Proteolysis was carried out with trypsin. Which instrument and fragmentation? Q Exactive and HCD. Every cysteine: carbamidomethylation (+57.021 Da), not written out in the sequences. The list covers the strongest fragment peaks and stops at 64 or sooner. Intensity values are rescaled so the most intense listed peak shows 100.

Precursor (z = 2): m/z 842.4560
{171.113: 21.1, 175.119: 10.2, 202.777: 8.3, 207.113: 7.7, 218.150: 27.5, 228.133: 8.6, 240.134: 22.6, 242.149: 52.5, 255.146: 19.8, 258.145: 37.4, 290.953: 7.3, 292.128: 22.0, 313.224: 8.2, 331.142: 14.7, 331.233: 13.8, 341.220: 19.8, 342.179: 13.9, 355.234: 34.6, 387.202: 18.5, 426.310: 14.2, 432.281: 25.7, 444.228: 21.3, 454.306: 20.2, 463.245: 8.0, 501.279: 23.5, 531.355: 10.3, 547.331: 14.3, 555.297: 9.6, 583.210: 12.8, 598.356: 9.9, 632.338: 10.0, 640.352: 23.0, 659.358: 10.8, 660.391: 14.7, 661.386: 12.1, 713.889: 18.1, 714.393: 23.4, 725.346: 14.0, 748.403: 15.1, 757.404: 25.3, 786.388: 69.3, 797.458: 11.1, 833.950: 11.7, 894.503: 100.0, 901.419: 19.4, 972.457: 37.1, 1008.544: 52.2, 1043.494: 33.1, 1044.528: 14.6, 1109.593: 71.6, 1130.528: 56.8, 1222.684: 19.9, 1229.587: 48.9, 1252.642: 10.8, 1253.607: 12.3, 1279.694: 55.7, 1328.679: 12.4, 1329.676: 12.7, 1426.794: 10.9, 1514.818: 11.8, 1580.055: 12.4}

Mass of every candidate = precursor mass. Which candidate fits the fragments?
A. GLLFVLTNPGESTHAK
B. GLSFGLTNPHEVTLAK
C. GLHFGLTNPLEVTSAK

GLSFGLTNPHEVTLAK, choice B.

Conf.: almost certain
Interpreted peaks: b2 171.113; y2 218.150; b3-H2O 240.134; b3 258.145; internal-SFG 292.128; y3-H2O 313.224; y3 331.233; b4-H2O 387.202; y4 432.281; b5-H2O 444.228; y5 531.355; y10^2 555.297; y12^2 640.352; y6 660.391; y13^2 713.889; y13^2 13C 714.393; y14-H2O^2 748.403; y14^2 757.404; y7 797.458; precursor-NH3^2 833.950; y8 894.503; y9 1008.544; y10 1109.593; y11 1222.684; b12 1252.642; y12 1279.694